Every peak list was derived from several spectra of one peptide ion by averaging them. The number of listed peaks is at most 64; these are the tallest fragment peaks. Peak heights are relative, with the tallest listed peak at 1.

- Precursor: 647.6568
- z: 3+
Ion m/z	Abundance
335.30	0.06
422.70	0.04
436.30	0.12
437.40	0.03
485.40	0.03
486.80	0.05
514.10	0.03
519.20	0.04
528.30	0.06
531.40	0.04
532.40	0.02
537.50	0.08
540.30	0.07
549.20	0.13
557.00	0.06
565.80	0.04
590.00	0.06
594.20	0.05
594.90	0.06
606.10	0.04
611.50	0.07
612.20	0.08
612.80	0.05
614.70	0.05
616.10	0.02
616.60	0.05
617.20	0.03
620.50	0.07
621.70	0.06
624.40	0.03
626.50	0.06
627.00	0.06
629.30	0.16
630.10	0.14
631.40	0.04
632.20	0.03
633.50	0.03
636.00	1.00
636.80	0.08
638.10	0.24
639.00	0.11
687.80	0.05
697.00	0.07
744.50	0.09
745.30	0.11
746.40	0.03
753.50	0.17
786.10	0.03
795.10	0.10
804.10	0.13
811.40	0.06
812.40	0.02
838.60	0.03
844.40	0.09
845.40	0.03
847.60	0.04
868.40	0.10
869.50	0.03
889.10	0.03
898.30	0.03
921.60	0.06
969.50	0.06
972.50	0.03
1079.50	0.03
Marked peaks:
y3 335.30
y4 436.30
y4 isotope 437.40
y9++ 485.40
b9++ 486.80
b10++ 537.50
y5 549.20
b11++ 565.80
b6-H2O 612.20
b14-H2O++ 744.50
b7 745.30
b7 isotope 746.40
b14++ 753.50
b15-H2O++ 795.10
b15++ 804.10
y7 811.40
y7 isotope 812.40
b8 844.40
b8 isotope 845.40
y8 868.40
y8 isotope 869.50
y17++ 921.60
y9 969.50
b9 972.50
Likeliest peptide: VRGDDSDVQTGYVLTSTK
Reliability: almost certain, 99%
Molecular formula: C81H133N23O32 | Explained intensity: 35% | Bond coverage: 9 of 17 | Source protein: Eukaryotic peptide chain release factor GTP-binding subunit (sup35, O74718) | Residues: 534-551

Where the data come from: Source organism: Schizosaccharomyces pombe. Ion dissociation was performed by CID. Fragments were measured at unit resolution, so match them within 0.5 m/z.